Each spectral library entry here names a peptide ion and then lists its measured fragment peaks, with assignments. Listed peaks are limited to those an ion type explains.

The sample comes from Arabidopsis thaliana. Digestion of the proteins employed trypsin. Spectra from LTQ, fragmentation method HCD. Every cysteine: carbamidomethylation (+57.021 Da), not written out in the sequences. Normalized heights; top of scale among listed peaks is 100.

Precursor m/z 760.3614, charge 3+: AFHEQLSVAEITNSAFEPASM
- picco 102.055: 15 [imm. E]
- picco 104.053: 18 [imm. M]
- picco 120.081: 44 [imm. F]
- picco 150.058: 93 [y1]
- picco 219.080: 14 [y2-H2O]
- picco 237.090: 100 [y2]
- picco 238.118: 10 [int(PAS-H2O)]
- picco 256.129: 36 [int(PAS)]
- picco 258.142: 9 [int(SVA)]
- picco 298.141: 13 [int(EPA)]
- picco 387.168: 24 [y4-H2O]
- picco 405.180: 80 [y4]
- picco 556.771: 12 [b10++]
- picco 726.356: 23 [b6]
- picco 795.378: 12 [b7-H2O]
- picco 813.389: 14 [b7]
- picco 894.447: 22 [b8-H2O]
- picco 912.454: 14 [b8]
- picco 983.492: 24 [b9]
- picco 1112.537: 40 [b10]
- picco 1225.616: 14 [b11]
Confidence: 99%

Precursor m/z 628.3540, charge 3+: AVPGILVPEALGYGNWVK
- picco 136.076: 47 [imm. Y]
- picco 143.118: 73 [a2]
- picco 147.112: 19 [y1]
- picco 159.092: 11 [imm. W]
- picco 171.113: 38 [b2]
- picco 229.155: 19 [y2-NH3]
- picco 240.169: 9 [a3]
- picco 242.149: 10 [int(ALG)]
- picco 268.165: 47 [b3]
- picco 298.139: 26 [int(PEA)]
- picco 381.249: 60 [int(PGIL)]
- picco 480.317: 81 [int(PGILV)]
- picco 551.353: 10 [b6]
- picco 603.326: 38 [y5]
- picco 617.313: 8 [y11++]
- picco 650.419: 9 [b7]
- picco 766.387: 27 [y6]
- picco 823.409: 100 [y7]
- picco 936.490: 16 [y8]
- picco 1007.529: 10 [y9]
- picco 1233.620: 25 [y11]
Confidence: 98%